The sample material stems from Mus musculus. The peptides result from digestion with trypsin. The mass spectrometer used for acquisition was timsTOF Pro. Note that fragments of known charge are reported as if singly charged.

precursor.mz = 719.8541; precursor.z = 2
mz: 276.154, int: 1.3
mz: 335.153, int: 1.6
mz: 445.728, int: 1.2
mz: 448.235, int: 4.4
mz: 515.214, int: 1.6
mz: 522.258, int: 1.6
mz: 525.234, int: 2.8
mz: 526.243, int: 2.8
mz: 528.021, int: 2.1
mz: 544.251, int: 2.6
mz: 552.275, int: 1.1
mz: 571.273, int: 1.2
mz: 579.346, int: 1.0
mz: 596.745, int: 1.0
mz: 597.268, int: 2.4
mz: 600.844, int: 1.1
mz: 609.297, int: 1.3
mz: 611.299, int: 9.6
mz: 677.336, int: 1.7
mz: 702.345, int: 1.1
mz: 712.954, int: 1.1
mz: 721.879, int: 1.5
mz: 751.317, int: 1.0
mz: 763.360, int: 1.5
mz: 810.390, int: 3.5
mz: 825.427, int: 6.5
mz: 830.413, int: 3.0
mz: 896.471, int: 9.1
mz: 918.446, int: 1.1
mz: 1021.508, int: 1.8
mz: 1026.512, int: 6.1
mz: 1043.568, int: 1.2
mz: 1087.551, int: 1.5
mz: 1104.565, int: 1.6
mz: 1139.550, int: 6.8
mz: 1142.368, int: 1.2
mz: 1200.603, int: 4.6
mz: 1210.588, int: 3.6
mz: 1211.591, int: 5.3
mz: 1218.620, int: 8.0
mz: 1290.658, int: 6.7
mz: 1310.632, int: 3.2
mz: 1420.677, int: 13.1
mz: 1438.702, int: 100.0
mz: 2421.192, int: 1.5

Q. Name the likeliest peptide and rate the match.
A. EVANEAK[+86.0368]YLC[+57.0215]R
Match probability: 90%

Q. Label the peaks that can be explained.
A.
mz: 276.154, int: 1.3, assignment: ?
mz: 335.153, int: 1.6, assignment: y2
mz: 445.728, int: 1.2, assignment: ?
mz: 448.235, int: 4.4, assignment: y3
mz: 515.214, int: 1.6, assignment: ?
mz: 522.258, int: 1.6, assignment: ?
mz: 525.234, int: 2.8, assignment: b5-H2O
mz: 526.243, int: 2.8, assignment: ?
mz: 528.021, int: 2.1, assignment: ?
mz: 544.251, int: 2.6, assignment: ?
mz: 552.275, int: 1.1, assignment: ?
mz: 571.273, int: 1.2, assignment: ?
mz: 579.346, int: 1.0, assignment: ?
mz: 596.745, int: 1.0, assignment: ?
mz: 597.268, int: 2.4, assignment: ?
mz: 600.844, int: 1.1, assignment: ?
mz: 609.297, int: 1.3, assignment: ?
mz: 611.299, int: 9.6, assignment: y4
mz: 677.336, int: 1.7, assignment: ?
mz: 702.345, int: 1.1, assignment: ?
mz: 712.954, int: 1.1, assignment: ?
mz: 721.879, int: 1.5, assignment: ?
mz: 751.317, int: 1.0, assignment: ?
mz: 763.360, int: 1.5, assignment: ?
mz: 810.390, int: 3.5, assignment: b7-H2O
mz: 825.427, int: 6.5, assignment: y5
mz: 830.413, int: 3.0, assignment: ?
mz: 896.471, int: 9.1, assignment: y6
mz: 918.446, int: 1.1, assignment: ?
mz: 1021.508, int: 1.8, assignment: ?
mz: 1026.512, int: 6.1, assignment: ?
mz: 1043.568, int: 1.2, assignment: ?
mz: 1087.551, int: 1.5, assignment: b9-NH3
mz: 1104.565, int: 1.6, assignment: b9
mz: 1139.550, int: 6.8, assignment: y8
mz: 1142.368, int: 1.2, assignment: ?
mz: 1200.603, int: 4.6, assignment: ?
mz: 1210.588, int: 3.6, assignment: y9
mz: 1211.591, int: 5.3, assignment: y9 isotope
mz: 1218.620, int: 8.0, assignment: ?
mz: 1290.658, int: 6.7, assignment: ?
mz: 1310.632, int: 3.2, assignment: ?
mz: 1420.677, int: 13.1, assignment: ?
mz: 1438.702, int: 100.0, assignment: precursor
mz: 2421.192, int: 1.5, assignment: ?

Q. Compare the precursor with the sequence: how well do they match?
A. theoretical_mz=719.8534; error=+1.0 ppm.

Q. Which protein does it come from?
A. Polymeric immunoglobulin receptor (Pigr, O70570), residues 262 to 272.

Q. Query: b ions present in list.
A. b9.

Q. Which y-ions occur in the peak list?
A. y2, y3, y4, y5, y6, y8 and y9.